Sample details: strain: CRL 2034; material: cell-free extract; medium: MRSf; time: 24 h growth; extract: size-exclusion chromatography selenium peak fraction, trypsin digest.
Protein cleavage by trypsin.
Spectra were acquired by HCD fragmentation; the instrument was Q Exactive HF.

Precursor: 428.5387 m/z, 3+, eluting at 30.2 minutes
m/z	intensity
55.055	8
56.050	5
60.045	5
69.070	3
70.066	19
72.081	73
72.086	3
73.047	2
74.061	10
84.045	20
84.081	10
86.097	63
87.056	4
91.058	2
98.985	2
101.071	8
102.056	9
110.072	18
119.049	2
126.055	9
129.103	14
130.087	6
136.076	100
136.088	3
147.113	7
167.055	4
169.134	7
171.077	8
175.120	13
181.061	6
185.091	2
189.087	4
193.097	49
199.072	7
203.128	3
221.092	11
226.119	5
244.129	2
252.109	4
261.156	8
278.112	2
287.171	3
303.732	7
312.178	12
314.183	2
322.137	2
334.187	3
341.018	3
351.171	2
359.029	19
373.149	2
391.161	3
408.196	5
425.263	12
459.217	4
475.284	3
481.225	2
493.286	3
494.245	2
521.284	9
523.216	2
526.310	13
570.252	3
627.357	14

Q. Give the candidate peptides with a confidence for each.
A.
  ESGYGYTTIHR | confident

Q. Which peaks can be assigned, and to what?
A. 175.120: y1 | 312.178: y2 | 425.263: y3 | 526.310: y4 | 627.357: y5 | 314.183: y5++ | 199.072: b2-H2O | 102.056: a1 | 189.087: a2 | 278.112: internal GYG | 60.045: imm S | 74.061: imm T | 84.045: imm E-H2O | 86.097: imm L/I | 110.072: imm H | 136.076: imm Y

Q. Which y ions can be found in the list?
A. y1, y2, y3, y4 and y5.

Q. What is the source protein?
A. Uncharacterized protein (FTRO_0080080, A0A3F3HAY8), residues 23 to 33.

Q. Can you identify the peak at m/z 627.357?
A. m/z 627.357 = y5; the last 5 residues (TTIHR), charge 1+.

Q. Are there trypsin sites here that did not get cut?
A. No, none.